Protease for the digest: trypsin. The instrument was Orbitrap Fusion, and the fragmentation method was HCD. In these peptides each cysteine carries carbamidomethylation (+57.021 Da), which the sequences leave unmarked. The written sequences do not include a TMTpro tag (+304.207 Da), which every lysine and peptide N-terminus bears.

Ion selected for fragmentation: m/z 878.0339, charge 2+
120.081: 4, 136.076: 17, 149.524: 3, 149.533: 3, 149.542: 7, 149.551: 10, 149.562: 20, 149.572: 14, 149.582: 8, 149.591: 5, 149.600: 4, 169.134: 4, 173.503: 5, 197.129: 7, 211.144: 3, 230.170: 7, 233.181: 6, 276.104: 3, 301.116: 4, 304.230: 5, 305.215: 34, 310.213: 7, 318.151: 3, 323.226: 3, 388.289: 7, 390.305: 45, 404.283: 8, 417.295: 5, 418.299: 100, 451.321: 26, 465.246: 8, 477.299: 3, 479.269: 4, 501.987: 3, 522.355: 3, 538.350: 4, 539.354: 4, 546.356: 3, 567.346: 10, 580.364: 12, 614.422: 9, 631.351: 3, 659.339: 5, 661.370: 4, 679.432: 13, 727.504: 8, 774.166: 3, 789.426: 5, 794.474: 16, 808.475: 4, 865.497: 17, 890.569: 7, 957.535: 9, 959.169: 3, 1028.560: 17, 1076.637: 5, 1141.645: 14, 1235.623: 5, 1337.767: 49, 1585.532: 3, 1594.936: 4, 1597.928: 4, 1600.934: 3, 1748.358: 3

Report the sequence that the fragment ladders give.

The 2+ precursor ion, m/z 878.0339, has neutral mass 1754.053 Da.

Stepping through the y ions from the C-terminus, beginning from water plus a proton (19.018):
y1 451.321: +432.303 = K(+304.21)
y2 580.364: +129.043 = E
y3 679.432: +99.068 = V
y4 808.475: +129.043 = E
y5 865.497: +57.022 = G
y6 1028.560: +163.063 = Y
y7 1141.645: +113.085 = L/I
y9 1337.767: +196.122 = possibly P + V (order not shown)
Remaining mass between the last y ion and MH+: 417.29 = L/I with the terminal +304.21

Reading the b ions from the N-terminus, with a proton (1.007) as the start:
b1 418.299: +417.292 = L/I with the terminal +304.21
b3 614.422: +196.123 = possibly P + V (order not shown)
b4 727.504: +113.082 = L/I
b5 890.569: +163.065 = Y
b ion 1076.637: +186.068 = possibly W, or A + D, or E + G (order not shown)
Going from the last b ion to the whole peptide (MH+ minus water): 660.41 = an open gap

That gives L<gap 196.123>LYGEVEK; these steps do not settle the rest. L = Leu or Ile.

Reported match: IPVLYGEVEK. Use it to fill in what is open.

196.123 Da is PV, whose residues add up to 196.121.
Total: 1754.048 Da calculated, 1754.053 Da from the precursor.

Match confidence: 99%
Peak identities:
y1 451.321
y2 580.364
y3 679.432
y4 808.475
y5 865.497
y6 1028.560
y7 1141.645
y9 1337.767
b1 418.299
b3 614.422
b4 727.504
b5 890.569
b7 1076.637
a1 390.305
internal PV-CO 169.134
internal PV 197.129
internal PVL 310.213
internal PVLYGE 659.339
Imm-Y 136.076
intact tag 305.215